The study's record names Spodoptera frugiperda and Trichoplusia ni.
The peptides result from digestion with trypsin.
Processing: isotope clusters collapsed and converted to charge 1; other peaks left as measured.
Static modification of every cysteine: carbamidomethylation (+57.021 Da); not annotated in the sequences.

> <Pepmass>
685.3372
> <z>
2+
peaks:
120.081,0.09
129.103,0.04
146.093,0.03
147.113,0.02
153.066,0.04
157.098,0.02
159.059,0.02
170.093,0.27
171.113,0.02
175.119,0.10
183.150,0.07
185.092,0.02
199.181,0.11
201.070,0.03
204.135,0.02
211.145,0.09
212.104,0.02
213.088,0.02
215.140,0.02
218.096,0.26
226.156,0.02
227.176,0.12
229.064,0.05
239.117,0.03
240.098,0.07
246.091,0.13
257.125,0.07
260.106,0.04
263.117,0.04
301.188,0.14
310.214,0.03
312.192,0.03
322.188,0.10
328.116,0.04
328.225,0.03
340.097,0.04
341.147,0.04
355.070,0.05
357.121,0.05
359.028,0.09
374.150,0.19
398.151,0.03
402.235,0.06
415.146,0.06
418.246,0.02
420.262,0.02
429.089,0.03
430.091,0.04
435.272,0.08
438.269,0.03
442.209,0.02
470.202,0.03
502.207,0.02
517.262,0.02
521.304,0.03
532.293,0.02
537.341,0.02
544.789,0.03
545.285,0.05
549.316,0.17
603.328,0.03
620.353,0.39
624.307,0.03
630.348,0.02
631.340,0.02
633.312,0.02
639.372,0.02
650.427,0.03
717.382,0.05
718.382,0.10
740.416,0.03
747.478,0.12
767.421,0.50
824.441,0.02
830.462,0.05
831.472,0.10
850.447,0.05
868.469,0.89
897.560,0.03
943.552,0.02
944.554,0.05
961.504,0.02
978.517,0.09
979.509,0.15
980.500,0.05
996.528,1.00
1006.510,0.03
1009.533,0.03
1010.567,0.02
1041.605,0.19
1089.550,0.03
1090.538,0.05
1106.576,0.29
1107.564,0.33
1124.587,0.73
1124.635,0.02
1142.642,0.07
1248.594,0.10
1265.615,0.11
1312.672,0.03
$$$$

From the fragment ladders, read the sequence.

The precursor m/z of 685.3372 at charge 2+ translates to a neutral mass of 1368.660 Da.

Series: y; read from: C-terminus; start: water plus a proton (19.018):
y1 175.119: +156.101 = R
y2 322.188: +147.069 = F
y3 435.272: +113.084 = L/I
y4 549.316: +114.044 = N
y5 620.353: +71.037 = A
y6 767.421: +147.068 = F
y7 868.469: +101.048 = T
y8 996.528: +128.059 = Q
y9 1124.587: +128.059 = Q
MH+ minus the last y ion: 245.08 = tentatively M + N, order unknown

b ions in order from the N-terminus, measured from a proton (1.007):
b2 246.091: +245.084 = tentatively M + N, order unknown
b3 374.150: +128.059 = Q
b4 502.207: +128.057 = Q

Putting the steps together: [245.084]QQTFANLFR. This is not a full sequence. L = Leu or Ile.

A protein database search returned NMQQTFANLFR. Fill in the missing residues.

245.084 = NM (calculated 245.083)
The peptide's calculated mass is 1368.661 Da.

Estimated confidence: firm, 99%
Fragment assignments: 996.528 is y8 | 868.469 is y7 | 1124.587 is y9 | 767.421 is y6 | 620.353 is y5 | 1107.564 is y9-NH3 | 1106.576 is y9-H2O | 218.096 is a2 | 374.150 is b3 | 549.316 is y4 | 979.509 is y8-NH3 | 246.091 is b2 | 175.119 is y1 | 322.188 is y2 | 978.517 is y8-H2O | 120.081 is imm(F) | 435.272 is y3 | 257.125 is internal QQ | 357.121 is b3-NH3 | 229.064 is b2-NH3 | 260.106 is internal MQ | 603.328 is y5-NH3 | 532.293 is y4-NH3 | 502.207 is b4 | 418.246 is y3-NH3